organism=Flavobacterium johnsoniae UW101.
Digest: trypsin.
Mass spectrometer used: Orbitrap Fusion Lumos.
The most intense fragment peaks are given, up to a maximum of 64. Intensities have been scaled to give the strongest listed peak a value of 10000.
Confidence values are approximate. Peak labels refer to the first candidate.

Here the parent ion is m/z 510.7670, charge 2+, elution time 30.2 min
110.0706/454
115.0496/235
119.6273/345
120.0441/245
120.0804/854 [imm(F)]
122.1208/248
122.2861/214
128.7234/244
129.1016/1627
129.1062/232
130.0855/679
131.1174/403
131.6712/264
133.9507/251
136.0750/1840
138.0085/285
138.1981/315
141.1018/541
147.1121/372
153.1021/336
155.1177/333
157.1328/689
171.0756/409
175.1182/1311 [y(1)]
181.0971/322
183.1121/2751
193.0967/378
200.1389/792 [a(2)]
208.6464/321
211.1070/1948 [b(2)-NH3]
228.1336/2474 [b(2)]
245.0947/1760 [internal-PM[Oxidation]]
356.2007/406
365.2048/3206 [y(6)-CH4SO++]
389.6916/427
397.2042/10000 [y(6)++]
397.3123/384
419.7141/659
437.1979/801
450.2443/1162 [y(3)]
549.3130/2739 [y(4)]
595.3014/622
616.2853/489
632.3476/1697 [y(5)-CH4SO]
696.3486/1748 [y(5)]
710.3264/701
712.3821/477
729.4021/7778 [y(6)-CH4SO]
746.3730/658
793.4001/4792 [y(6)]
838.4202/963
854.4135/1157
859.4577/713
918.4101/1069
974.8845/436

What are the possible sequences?
LNPM[Oxidation]VQFR
Probability correct: 0.99
Close rivals: none

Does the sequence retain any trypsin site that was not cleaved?
Missed sites: 0.

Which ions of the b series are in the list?
b2.

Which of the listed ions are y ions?
y1, y3, y4, y5 and y6.